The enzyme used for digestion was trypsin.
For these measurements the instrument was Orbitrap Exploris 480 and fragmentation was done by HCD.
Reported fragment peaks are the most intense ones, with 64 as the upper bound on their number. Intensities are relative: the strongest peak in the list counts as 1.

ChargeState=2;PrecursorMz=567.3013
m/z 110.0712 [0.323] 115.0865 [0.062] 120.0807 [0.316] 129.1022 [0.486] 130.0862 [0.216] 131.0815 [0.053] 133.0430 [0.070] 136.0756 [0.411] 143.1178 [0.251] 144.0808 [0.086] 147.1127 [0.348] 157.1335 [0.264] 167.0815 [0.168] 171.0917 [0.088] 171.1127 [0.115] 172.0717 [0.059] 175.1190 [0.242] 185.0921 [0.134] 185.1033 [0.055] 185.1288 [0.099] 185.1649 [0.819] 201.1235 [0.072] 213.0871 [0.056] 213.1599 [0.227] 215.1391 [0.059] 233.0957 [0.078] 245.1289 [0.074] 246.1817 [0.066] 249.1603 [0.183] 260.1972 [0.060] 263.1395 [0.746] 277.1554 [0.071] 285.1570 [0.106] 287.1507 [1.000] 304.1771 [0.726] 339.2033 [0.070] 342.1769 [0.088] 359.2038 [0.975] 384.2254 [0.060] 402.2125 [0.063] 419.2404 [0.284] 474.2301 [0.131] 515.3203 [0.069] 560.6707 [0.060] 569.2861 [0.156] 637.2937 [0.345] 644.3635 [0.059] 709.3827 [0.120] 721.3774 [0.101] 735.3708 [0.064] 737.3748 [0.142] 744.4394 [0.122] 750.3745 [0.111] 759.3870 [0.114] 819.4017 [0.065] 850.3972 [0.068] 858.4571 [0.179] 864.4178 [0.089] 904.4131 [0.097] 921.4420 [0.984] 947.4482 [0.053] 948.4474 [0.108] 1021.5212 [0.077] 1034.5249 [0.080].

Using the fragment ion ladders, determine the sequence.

The precursor has m/z 567.3013 and charge 2+, which gives a neutral mass of 1132.588 Da.

Stepping through the y ions from the C-terminus, beginning from water plus a proton (19.018):
y1 175.1190: +156.1012 = R
y3 359.2038: +184.0848 = a gap that may be P + S (this step gives no order)
y4 474.2301: +115.0263 = D
y5 637.2937: +163.0636 = Y
y6 750.3745: +113.0808 = L/I
y7 864.4178: +114.0433 = N
y8 921.4420: +57.0242 = G
y9 1034.5249: +113.0829 = L/I
MH+ exceeds the last y ion by 99.07, corresponding to V

Starting from a proton (1.007), the b series reads from the N-terminus:
b2 213.1599: +212.1526 = a gap that may be L/I + V (this step gives no order)
b4 384.2254: +171.0655 = a gap that may be G + N (this step gives no order)

Reading, N- to C-terminus: VLGNLYD[gap 184.0848]R (unresolved stretches are given as masses). Leu and Ile weigh the same, so both are written L.

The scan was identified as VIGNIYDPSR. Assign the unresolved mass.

Gap 184.0848 -> PS (184.085)
Total: 1132.588 Da calculated, 1132.588 Da from the precursor.

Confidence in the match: 0.99
Matched peaks: {"175.1190": "y1", "359.2038": "y3", "474.2301": "y4", "637.2937": "y5", "750.3745": "y6", "864.4178": "y7", "921.4420": "y8", "1034.5249": "y9", "213.1599": "b2", "384.2254": "b4", "342.1769": "y3-17", "904.4131": "y8-17", "185.1649": "a2", "285.1570": "internal IGN", "136.0756": "Imm-Y"}